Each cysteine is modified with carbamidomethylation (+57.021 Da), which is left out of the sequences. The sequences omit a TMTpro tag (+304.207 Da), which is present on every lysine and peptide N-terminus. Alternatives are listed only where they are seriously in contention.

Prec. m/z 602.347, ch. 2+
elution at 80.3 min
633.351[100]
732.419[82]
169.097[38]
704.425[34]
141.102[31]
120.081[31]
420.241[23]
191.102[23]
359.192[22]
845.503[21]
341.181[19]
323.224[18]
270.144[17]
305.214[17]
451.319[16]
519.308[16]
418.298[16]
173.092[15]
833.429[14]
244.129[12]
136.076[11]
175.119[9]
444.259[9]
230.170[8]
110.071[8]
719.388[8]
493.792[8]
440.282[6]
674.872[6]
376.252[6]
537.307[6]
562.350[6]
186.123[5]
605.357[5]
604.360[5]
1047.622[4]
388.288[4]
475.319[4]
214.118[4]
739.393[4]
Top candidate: DVNVIPATA (99%)
PTMs: only the fixed ones; Molecular formula: C47[13C]7H91N11[15N]2O17; Calculated monoisotopic mass: 1202.6831 Da; Backbone bonds with an ion: 6 of 8; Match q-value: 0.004; Precursor neutral mass: 1202.679 Da
Matched peaks:
633.351[100] = b3
732.419[82] = b4
169.097[38] = internal PA
704.425[34] = a4
141.102[31] = internal PA-CO
120.081[31] = ?
420.241[23] = b1
191.102[23] = y2
359.192[22] = y4
845.503[21] = b5
341.181[19] = y4-H2O
323.224[18] = ?
270.144[17] = internal PAT
305.214[17] = tag ion
451.319[16] = ?
519.308[16] = b2
418.298[16] = ?
173.092[15] = y2-H2O
833.429[14] = ?
244.129[12] = y3-H2O
136.076[11] = ?
175.119[9] = ?
444.259[9] = ?
230.170[8] = ?
110.071[8] = ?
719.388[8] = ?
493.792[8] = ?
440.282[6] = ?
674.872[6] = ?
376.252[6] = ?
537.307[6] = ?
562.350[6] = ?
186.123[5] = internal VN-CO
605.357[5] = a3
604.360[5] = ?
1047.622[4] = ?
388.288[4] = ?
475.319[4] = ?
214.118[4] = internal VN
739.393[4] = ?

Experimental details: Organism: Homo sapiens. Proteolytic enzyme: trypsin. Data were collected with HCD fragmentation on Orbitrap Exploris 480.